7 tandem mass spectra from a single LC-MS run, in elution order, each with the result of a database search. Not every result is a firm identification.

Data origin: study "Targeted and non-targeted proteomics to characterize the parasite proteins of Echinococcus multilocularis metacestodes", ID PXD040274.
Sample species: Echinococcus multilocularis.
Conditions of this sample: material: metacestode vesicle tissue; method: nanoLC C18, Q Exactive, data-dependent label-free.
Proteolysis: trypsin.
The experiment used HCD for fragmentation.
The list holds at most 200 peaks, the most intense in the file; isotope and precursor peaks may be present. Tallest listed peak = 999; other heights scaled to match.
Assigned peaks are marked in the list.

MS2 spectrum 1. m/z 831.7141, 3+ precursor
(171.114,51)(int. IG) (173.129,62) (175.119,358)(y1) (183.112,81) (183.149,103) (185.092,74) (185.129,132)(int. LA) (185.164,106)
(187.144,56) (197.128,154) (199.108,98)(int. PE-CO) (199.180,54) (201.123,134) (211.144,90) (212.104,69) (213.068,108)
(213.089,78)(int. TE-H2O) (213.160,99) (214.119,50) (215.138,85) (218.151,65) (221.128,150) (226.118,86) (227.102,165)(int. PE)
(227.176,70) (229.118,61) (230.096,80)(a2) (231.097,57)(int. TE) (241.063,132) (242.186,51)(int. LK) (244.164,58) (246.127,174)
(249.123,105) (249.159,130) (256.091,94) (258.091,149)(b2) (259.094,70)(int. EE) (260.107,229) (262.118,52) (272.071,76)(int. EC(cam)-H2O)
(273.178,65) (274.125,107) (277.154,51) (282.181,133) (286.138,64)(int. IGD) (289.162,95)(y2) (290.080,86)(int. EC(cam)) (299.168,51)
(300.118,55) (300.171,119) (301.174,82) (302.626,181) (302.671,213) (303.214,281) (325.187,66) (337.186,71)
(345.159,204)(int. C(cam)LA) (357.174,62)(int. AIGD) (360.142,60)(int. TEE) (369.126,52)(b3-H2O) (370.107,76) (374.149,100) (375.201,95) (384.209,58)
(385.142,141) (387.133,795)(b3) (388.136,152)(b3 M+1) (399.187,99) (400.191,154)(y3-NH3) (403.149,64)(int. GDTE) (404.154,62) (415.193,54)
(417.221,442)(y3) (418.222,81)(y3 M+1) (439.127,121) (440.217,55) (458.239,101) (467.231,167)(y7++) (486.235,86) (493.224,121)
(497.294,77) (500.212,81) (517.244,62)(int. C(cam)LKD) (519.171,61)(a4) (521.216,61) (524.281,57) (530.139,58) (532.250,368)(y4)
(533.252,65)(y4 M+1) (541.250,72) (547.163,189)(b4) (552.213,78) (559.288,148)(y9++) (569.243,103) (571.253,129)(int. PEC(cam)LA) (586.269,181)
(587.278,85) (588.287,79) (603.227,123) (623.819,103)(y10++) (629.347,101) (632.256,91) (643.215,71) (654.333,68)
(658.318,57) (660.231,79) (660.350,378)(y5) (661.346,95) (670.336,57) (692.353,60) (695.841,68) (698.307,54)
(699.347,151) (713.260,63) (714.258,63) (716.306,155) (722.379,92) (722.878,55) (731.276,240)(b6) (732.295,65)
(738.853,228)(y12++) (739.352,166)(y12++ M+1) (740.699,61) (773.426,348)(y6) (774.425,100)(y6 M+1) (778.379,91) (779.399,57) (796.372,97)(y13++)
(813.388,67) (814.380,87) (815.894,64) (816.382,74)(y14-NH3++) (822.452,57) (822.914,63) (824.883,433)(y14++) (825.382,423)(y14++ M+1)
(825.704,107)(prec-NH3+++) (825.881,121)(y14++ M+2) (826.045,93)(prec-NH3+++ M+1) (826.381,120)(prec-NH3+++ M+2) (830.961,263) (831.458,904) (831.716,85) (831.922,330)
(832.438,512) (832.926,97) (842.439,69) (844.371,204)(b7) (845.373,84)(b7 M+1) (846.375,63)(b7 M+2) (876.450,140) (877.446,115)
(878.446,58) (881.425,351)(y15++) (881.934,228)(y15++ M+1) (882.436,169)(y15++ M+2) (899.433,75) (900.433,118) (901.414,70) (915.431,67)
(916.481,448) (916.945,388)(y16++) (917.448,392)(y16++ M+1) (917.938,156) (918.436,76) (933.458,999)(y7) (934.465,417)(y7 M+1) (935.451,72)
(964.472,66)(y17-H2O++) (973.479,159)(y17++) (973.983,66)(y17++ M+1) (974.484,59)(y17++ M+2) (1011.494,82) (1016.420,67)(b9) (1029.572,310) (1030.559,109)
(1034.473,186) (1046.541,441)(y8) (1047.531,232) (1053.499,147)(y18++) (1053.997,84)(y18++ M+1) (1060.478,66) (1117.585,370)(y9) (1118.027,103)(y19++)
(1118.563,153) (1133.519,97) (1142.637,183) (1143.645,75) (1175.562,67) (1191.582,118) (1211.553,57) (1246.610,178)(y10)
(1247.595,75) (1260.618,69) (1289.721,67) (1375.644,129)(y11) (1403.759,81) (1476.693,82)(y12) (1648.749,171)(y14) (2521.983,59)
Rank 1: C(cam)PEC(cam)LAIGDTEEAIC(cam)LKDQNR as its M+1 isotope
Posterior probability: 0.99
Competing matches: none
PTMs: carbamidomethylation on C1, carbamidomethylation on C4 and carbamidomethylation on C15
Explained intensity: 48%
Protein: Hypothetical transcript (EmuJ_000378850, A0A068XWN2)
Observed mass: 2492.120 Da (M+1 peak)

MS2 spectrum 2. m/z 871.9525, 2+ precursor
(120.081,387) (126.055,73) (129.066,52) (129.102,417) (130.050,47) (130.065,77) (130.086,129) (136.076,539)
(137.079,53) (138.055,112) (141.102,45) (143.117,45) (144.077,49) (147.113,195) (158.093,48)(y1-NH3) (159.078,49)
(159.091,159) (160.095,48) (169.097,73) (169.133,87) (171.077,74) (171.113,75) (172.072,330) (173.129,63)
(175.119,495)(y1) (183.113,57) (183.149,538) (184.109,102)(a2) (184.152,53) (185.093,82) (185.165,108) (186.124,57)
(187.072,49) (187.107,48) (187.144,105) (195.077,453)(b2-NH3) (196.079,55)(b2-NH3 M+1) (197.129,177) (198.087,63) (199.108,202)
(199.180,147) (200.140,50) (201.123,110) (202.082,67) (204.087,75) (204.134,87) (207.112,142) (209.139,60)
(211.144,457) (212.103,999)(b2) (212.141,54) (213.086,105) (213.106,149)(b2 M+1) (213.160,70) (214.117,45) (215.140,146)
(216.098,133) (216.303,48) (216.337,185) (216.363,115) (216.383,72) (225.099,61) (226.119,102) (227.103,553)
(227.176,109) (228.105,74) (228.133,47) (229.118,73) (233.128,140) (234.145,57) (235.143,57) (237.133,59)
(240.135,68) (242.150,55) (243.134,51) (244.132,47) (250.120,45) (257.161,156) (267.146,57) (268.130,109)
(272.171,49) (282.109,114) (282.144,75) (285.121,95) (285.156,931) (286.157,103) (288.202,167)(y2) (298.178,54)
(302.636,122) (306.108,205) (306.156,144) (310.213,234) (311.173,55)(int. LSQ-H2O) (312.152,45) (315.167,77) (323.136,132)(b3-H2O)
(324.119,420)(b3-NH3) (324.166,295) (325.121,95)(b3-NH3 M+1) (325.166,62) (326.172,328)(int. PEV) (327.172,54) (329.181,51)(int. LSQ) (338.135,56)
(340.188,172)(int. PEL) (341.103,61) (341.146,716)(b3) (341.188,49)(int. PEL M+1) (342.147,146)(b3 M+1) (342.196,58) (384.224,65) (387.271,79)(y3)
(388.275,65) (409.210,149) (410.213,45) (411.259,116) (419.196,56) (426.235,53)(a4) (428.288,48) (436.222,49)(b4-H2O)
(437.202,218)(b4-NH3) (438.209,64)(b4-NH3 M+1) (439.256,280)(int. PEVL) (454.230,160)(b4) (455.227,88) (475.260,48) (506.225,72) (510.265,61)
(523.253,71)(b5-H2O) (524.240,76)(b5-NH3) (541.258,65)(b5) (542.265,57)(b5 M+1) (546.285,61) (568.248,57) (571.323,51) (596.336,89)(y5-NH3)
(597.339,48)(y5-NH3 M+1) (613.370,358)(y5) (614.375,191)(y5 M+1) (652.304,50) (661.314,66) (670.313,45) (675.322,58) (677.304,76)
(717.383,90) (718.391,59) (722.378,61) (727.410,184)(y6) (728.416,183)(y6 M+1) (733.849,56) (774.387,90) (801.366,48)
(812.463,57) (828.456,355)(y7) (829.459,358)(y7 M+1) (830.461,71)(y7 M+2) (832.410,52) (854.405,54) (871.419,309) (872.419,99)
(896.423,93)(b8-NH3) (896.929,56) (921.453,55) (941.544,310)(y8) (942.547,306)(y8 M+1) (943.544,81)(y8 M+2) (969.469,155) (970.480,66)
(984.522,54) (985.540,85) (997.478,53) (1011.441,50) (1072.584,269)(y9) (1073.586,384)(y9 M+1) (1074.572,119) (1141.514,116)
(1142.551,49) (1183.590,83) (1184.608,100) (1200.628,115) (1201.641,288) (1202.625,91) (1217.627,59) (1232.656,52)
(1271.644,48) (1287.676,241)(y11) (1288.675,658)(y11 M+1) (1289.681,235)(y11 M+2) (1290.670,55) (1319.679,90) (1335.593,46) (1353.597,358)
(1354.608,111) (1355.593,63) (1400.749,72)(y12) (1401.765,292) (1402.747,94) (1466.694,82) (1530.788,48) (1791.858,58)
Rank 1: NPELSQMLTNPEVLR as its M+2 isotope
Posterior probability: 0.95
Competing matches: none
PTMs: none
Explained intensity: 38%
Protein: Ubiquilin 1 (EmuJ_000262500, A0A087W2T2)
Observed mass: 1741.890 Da (M+2 peak)

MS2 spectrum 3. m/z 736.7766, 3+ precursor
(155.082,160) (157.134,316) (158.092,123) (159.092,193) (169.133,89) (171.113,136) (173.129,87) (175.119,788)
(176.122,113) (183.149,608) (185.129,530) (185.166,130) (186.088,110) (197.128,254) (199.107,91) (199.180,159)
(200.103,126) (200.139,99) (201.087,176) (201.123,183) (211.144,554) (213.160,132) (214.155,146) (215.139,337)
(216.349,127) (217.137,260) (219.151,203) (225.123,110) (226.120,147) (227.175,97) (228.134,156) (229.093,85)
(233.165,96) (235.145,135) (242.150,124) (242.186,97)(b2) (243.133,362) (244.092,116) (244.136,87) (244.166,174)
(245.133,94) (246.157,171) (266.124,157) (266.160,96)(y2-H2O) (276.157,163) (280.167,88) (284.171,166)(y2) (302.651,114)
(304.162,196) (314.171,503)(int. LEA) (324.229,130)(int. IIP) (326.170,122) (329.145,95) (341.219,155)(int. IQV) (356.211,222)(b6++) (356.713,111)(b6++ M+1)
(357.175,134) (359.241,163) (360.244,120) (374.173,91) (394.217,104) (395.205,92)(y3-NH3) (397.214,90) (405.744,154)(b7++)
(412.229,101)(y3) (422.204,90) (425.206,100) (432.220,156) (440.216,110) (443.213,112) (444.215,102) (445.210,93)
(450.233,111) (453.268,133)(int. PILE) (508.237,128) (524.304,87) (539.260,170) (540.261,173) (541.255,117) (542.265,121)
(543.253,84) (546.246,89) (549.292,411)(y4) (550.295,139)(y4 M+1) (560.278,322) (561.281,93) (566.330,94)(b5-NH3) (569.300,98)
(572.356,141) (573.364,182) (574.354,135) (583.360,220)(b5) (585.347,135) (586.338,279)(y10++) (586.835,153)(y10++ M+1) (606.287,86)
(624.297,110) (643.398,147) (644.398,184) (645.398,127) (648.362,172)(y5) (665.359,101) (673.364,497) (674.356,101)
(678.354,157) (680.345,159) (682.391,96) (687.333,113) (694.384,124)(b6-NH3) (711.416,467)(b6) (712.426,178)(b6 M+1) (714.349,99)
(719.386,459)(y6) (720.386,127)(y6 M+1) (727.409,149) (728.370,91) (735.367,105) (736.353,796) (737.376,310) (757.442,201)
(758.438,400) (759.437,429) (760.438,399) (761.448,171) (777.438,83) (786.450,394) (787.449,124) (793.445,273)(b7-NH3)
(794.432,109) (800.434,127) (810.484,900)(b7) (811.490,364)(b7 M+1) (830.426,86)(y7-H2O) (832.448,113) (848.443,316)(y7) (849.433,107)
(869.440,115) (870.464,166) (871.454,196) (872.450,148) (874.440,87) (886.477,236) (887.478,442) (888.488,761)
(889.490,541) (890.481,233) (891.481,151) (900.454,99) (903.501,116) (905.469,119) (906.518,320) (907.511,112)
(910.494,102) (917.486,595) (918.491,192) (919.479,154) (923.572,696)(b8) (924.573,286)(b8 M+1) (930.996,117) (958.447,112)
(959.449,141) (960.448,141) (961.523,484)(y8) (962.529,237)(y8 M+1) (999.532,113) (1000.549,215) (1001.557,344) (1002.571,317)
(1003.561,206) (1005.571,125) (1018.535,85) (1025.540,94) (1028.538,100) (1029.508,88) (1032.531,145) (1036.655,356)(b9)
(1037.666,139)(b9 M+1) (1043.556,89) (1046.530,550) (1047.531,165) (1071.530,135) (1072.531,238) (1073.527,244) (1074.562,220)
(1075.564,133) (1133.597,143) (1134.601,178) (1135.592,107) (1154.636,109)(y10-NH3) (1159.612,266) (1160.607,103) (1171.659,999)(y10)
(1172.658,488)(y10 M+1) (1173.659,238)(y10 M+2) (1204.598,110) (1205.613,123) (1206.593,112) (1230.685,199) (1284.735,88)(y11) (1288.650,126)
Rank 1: KINNIQVIIPILEAVHQHK as its M+1 isotope
Posterior probability: 0.99
Competing matches: none
PTMs: none
Explained intensity: 27%
Protein: Heat shock protein 60 (EmuJ_001190900, A0A068XUP7)
Observed mass: 2207.308 Da (M+1 peak)

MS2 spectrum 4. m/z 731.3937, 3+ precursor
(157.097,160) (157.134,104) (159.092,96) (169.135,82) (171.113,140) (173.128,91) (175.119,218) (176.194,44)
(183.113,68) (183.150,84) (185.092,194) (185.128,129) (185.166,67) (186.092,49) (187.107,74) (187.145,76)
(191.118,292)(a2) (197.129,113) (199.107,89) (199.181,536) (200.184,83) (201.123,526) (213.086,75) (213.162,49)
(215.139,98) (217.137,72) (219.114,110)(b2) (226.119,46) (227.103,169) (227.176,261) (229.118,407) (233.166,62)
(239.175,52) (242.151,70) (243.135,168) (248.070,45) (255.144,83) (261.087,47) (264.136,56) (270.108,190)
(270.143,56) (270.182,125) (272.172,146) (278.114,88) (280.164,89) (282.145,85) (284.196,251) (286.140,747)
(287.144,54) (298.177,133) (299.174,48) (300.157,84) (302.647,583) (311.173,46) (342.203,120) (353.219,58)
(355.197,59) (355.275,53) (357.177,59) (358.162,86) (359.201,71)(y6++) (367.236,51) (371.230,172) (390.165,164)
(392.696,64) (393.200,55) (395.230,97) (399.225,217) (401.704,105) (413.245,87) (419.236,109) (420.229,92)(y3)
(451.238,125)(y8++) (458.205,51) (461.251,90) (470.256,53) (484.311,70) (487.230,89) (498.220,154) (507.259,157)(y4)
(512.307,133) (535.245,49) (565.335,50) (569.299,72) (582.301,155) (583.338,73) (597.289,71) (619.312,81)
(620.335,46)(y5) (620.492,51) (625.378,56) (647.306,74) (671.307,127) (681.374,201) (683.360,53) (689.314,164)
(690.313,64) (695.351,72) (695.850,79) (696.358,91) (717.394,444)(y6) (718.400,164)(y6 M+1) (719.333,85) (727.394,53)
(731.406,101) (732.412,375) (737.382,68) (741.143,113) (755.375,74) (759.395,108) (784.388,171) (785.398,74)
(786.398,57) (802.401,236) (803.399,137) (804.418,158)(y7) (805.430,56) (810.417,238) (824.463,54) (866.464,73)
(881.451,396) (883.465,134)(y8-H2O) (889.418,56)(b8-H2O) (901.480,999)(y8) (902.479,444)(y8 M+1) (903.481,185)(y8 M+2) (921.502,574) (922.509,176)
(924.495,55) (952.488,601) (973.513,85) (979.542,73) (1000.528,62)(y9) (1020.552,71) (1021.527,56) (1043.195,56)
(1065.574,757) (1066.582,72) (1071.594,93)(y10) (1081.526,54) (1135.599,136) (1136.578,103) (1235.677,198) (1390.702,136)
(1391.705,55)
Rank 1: AFPEYPTTIVAVPSPLSC(cam)LK as its M+2 isotope
Posterior probability: 0.80
Competing matches: anything else, probability 0.20
Observed mass: 2191.159 Da (M+2 peak)

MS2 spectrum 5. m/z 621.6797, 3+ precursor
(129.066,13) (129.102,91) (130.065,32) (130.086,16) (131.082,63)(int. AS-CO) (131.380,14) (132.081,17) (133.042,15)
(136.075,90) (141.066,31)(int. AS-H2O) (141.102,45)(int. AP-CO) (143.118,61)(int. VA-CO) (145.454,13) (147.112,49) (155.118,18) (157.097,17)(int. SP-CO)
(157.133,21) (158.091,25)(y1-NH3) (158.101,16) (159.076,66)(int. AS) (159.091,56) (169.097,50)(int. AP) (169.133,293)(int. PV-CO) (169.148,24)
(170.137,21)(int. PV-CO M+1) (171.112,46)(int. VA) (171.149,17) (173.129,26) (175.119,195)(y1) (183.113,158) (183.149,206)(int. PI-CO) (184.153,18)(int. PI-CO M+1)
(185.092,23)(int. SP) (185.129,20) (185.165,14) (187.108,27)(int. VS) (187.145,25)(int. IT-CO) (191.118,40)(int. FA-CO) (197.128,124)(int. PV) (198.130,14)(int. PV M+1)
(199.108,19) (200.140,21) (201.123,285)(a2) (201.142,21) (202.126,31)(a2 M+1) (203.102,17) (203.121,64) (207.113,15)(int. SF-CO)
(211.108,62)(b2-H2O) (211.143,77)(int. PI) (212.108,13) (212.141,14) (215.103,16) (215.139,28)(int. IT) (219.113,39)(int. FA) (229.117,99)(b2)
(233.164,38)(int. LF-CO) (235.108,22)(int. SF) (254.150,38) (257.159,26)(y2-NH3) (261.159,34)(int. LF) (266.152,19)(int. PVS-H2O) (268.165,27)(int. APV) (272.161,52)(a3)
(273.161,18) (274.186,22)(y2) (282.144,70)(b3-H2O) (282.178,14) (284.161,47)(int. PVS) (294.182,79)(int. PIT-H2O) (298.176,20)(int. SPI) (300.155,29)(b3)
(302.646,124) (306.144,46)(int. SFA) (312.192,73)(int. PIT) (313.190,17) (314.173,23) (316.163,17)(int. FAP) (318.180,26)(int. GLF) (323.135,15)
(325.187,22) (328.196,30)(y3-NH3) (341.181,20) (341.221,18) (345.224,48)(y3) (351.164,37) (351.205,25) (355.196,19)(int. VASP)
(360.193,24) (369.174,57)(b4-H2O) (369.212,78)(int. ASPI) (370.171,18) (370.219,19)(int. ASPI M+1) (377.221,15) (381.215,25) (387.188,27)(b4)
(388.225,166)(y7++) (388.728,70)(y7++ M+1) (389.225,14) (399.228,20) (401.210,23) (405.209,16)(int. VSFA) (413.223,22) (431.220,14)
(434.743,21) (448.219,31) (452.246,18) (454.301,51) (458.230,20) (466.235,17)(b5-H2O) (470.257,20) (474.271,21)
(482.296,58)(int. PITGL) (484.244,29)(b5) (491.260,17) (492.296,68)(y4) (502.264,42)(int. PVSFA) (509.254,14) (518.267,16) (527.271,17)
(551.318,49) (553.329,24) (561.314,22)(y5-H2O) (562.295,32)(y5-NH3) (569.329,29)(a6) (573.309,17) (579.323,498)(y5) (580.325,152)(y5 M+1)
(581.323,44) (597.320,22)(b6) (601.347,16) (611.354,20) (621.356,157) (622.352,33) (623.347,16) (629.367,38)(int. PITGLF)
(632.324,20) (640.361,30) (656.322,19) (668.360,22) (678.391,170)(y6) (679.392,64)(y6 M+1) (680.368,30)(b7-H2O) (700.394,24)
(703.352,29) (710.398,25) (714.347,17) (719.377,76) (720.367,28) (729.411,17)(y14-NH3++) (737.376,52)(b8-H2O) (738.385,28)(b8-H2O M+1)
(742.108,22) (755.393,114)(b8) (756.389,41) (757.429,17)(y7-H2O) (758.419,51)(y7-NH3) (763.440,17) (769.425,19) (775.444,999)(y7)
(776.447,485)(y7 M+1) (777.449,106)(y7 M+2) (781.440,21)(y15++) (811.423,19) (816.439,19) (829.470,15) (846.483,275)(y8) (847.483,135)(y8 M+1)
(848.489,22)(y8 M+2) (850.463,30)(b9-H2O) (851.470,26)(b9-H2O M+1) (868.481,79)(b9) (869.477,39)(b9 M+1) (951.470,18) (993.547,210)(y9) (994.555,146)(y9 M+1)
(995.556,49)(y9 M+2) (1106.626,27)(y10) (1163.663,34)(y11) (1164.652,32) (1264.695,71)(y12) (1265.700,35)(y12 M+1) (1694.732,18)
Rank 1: EVASPITGLFAPVSFAVR as its M+2 isotope
Posterior probability: 0.99
Competing matches: none
PTMs: none
Explained intensity: 74%
Protein: Expressed conserved protein (EmuJ_000573000, A0A068Y567)
Observed mass: 1862.017 Da (M+2 peak)

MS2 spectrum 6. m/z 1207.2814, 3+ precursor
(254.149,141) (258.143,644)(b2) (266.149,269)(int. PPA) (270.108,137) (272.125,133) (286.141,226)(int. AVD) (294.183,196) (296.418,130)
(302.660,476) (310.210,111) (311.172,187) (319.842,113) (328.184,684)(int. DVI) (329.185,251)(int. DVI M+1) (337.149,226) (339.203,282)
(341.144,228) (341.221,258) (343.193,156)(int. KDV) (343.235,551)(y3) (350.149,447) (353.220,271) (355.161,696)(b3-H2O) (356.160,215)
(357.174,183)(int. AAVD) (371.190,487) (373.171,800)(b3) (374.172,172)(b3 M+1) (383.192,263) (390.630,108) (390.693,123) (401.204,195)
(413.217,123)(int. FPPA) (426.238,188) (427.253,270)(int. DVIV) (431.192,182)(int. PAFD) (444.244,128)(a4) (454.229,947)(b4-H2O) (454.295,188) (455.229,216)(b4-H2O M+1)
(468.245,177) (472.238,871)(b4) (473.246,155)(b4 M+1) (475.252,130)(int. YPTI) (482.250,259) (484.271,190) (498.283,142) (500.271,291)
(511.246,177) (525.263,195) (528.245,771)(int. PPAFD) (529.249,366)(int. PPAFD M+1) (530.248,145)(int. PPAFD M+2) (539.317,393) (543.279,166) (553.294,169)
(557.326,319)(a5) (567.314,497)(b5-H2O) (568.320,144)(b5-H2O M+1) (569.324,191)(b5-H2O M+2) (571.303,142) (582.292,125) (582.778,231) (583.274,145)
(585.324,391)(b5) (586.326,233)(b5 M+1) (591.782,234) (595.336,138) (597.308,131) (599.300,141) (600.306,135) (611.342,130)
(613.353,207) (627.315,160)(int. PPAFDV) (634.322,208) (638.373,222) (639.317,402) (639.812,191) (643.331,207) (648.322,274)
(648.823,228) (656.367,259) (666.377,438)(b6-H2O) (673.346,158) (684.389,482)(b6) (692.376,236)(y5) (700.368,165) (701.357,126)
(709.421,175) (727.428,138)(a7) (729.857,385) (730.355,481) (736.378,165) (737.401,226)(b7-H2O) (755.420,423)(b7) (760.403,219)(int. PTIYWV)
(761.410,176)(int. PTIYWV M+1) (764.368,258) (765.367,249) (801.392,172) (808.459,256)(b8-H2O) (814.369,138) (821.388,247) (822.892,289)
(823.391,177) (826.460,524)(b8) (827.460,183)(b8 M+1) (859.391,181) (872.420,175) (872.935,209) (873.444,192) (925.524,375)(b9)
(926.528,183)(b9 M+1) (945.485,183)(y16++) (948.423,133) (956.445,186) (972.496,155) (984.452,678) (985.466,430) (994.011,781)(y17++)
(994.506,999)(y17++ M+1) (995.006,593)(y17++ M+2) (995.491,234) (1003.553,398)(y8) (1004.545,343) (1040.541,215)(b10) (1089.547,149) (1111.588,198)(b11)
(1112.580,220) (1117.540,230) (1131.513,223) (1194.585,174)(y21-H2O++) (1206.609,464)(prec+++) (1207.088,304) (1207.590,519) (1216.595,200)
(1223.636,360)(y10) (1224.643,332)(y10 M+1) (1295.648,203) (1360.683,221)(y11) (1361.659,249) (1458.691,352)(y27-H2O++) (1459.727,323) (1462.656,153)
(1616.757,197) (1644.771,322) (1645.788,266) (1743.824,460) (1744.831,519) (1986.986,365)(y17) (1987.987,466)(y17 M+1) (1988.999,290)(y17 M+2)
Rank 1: EKDVIVAAVDATANSFPPAFDVHGYPTIYWVPK as its M+2 isotope
Posterior probability: 0.60
Competing matches: EKDVIVAAVDATAN(deam)SFPPAFDVHGYPTIYWVPK as its M+1 isotope, probability 0.40
Protein: Protein disulfide-isomerase (EmuJ_001022300, A0A068YGS7)
Observed mass: 3618.822 Da (M+2 peak)

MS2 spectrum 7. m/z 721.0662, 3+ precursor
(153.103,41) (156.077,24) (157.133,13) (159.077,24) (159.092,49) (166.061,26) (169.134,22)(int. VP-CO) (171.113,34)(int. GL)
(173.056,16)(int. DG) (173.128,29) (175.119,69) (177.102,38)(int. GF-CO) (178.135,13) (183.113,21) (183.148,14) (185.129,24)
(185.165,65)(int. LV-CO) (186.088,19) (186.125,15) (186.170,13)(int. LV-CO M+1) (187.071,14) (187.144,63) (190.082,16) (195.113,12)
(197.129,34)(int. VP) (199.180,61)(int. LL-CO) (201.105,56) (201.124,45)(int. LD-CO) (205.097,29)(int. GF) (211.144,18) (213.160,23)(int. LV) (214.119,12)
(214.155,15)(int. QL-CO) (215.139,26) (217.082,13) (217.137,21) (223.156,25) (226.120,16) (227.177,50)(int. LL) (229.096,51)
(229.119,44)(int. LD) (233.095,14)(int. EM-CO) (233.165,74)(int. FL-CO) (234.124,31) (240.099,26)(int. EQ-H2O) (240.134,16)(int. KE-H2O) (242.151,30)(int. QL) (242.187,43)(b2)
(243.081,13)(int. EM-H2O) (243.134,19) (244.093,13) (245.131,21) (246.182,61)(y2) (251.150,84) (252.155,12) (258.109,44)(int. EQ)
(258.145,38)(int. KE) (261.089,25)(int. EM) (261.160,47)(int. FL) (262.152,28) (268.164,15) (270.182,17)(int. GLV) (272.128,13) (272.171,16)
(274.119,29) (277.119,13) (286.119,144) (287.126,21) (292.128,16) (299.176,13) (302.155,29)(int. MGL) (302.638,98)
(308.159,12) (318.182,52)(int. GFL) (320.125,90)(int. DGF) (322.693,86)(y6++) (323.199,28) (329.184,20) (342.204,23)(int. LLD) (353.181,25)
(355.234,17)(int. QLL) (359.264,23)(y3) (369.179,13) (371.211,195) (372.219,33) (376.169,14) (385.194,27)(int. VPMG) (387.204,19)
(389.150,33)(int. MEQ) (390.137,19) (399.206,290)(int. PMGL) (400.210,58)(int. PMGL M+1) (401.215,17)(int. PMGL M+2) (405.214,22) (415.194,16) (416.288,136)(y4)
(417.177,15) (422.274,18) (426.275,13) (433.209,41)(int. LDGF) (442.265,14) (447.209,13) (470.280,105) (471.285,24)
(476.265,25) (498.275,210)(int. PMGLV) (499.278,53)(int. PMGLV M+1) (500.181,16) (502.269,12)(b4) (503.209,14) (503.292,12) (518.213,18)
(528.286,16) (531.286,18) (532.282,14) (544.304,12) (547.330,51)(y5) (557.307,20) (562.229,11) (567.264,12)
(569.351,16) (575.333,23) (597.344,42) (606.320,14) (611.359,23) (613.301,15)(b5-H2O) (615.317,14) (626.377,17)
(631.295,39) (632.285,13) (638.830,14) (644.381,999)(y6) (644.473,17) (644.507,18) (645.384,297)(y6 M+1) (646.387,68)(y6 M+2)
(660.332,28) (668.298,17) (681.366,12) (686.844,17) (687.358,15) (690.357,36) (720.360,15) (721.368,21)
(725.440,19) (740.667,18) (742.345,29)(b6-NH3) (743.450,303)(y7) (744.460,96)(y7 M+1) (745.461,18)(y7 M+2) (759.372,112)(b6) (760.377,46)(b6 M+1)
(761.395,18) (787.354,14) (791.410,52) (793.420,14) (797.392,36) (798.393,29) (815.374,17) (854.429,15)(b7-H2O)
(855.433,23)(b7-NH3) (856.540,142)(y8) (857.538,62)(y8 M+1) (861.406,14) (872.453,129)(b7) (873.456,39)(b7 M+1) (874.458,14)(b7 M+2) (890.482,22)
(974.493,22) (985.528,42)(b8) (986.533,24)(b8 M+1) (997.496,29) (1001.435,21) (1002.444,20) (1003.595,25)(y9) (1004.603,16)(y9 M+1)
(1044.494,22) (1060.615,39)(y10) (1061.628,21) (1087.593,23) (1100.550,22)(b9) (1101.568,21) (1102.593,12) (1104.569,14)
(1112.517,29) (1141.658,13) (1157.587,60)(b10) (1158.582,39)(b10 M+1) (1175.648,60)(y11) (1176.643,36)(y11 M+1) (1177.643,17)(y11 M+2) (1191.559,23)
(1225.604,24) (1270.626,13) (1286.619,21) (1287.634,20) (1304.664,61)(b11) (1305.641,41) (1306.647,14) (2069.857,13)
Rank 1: LKEMEQLLDGFLVPMGLVK as its M+1 isotope
Posterior probability: 0.99
Competing matches: none
PTMs: none
Explained intensity: 61%
Protein: Expressed protein (EmuJ_000745900, A0A068Y5Y0)
Observed mass: 2160.177 Da (M+1 peak)